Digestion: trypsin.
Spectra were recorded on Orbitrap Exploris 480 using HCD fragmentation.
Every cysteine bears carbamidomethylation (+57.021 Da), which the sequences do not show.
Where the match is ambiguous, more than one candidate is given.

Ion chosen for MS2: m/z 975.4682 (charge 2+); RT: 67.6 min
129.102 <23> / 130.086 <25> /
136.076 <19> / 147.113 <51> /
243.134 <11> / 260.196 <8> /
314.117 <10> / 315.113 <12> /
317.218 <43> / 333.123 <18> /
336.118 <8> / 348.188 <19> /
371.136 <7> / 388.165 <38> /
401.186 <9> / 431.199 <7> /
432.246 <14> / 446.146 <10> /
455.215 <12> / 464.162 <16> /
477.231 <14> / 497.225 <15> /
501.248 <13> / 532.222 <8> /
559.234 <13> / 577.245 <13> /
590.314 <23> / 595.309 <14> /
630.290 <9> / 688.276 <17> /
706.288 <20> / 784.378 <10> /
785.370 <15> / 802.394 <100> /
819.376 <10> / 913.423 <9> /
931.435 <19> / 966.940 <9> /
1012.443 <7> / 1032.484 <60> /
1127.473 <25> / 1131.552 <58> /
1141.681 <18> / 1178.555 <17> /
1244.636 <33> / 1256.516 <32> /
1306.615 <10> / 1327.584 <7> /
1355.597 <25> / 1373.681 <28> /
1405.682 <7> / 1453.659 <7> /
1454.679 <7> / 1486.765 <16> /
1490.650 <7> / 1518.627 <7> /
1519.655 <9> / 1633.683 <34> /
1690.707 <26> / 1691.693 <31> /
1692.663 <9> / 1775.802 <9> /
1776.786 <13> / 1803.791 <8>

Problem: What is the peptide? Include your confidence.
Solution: SGMGMLEIVTEPDLENSK
Match probability: 0.90
Other contenders: nothing close

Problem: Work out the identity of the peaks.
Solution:
* 802.394 = y7
* 1032.484 = y9
* 1131.552 = y10
* 147.113 = y1
* 1244.636 = y11
* 1373.681 = y12
* 130.086 = y1-NH3
* 129.102 = y1-H2O
* 590.314 = y5
* 706.288 = b7
* 931.435 = y8
* 348.188 = y3
* 333.123 = b4
* 688.276 = b7-H2O
* 464.162 = b5
* 1486.765 = y13
* 785.370 = y7-NH3
* 477.231 = y4
* 577.245 = b6
* 559.234 = b6-H2O
* 315.113 = b4-H2O
* 455.215 = int. EPDL
* 243.134 = int. LE
* 784.378 = y7-H2O
* 819.376 = b8
* 913.423 = y8-H2O
* 431.199 = int. GMLE

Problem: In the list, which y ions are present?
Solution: y1, y3, y4, y5, y7, y8, y9, y10, y11, y12 and y13.

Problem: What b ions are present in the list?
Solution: b4, b5, b6, b7 and b8.

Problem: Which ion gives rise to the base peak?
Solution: Peak at m/z 802.394, assigned y7: the last 7 residues (PDLENSK), charge 1+.

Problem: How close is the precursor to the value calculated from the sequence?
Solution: theoretical_mz=975.4634; error=+5.0 ppm.